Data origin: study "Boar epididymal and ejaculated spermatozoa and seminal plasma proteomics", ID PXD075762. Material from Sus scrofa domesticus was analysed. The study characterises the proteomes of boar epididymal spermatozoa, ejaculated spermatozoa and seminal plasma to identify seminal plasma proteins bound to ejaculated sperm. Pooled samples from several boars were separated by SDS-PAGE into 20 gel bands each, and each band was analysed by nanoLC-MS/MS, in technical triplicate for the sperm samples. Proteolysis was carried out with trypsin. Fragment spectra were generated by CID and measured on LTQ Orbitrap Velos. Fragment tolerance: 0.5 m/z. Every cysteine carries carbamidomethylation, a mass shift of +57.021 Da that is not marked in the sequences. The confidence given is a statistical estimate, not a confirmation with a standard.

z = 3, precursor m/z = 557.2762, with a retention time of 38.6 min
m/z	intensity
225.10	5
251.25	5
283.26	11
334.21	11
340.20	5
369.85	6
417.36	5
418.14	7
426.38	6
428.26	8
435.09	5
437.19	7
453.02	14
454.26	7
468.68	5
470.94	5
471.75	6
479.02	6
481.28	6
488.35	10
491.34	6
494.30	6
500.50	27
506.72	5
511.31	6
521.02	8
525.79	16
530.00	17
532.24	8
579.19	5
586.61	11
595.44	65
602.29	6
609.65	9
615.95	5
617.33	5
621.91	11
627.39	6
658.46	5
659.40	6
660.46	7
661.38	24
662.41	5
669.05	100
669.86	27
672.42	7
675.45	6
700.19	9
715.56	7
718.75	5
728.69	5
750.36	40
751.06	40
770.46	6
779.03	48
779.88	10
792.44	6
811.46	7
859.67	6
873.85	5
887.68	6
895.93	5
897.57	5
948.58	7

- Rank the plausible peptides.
  LGYFLKTGEEDNQR
Posterior probability: 0.99
Competing matches: -

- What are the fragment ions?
  y3 = 417.36 | y4 = 532.24 | y5 = 661.38 | y8 = 948.58 | y10^2 = 595.44 | y11^2 = 669.05 | y12^2 = 750.36 | y13^2 = 779.03 | b3 = 334.21 | b4 = 481.28 | b11^2 = 627.39 | y9-H2O^2 = 530.00 | y10-H2O^2 = 586.61 | y5 13C = 662.41

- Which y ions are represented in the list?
  y3, y4, y5, y8, y10, y11, y12 and y13.

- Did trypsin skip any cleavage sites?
  The enzyme failed to cut after K6, giving a count of 1.

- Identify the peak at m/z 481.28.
  The annotation at m/z 481.28 is b4, which stands for the first 4 residues (LGYF), charge 1+.

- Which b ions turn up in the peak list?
  b3, b4 and b11.